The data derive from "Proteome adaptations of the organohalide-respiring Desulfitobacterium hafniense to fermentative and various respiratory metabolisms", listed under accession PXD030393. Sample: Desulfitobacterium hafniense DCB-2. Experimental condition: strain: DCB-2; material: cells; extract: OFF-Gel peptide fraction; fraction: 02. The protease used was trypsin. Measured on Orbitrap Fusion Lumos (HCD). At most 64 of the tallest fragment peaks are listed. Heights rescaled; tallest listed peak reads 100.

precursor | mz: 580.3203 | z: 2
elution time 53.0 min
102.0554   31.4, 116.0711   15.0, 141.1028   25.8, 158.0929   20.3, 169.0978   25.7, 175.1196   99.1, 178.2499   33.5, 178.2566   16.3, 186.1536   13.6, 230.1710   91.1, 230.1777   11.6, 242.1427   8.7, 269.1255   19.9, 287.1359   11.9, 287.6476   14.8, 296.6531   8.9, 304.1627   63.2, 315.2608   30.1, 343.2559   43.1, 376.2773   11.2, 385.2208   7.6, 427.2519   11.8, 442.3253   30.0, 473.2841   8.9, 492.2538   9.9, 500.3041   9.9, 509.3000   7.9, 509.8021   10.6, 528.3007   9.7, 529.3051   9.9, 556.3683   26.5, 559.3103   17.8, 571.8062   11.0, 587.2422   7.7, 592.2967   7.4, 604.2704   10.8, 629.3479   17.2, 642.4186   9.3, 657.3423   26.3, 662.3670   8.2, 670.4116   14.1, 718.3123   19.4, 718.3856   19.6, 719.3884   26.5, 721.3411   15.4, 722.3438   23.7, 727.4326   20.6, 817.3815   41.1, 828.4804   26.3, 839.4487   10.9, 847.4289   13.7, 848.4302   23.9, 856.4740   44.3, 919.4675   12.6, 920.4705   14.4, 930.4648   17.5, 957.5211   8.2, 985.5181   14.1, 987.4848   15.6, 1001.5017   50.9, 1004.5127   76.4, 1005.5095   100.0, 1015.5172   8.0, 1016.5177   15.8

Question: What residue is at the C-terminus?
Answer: Arginine (R)

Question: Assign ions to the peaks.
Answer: imm. E (102.0554), y1-NH3 (158.0929), y1 (175.1196), intact tag (230.1710), y2-NH3 (287.1359), y2 (304.1627), a1 (315.2608), b1 (343.2559), b2 (442.3253), b3 (556.3683), precursor-NH3++ (571.8062), y5-NH3 (587.2422), y5 (604.2704), a4 (642.4186), b4 (670.4116), y6 (718.3123), b5 (727.4326), y7 (817.3815), a6 (828.4804), b6-NH3 (839.4487), b6 (856.4740), a7 (957.5211), b7 (985.5181)

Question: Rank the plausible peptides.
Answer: (tmt)-LVNNGEER (0.99)

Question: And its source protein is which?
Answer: Cd(2+)-exporting ATPase (Dhaf_0093, B8FY57), residues 123 to 130.

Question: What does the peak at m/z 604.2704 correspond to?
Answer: Ion: y5. m/z: 604.2704. Corresponds to the last 5 residues (NGEER), charge 1+.

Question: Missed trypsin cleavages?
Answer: None.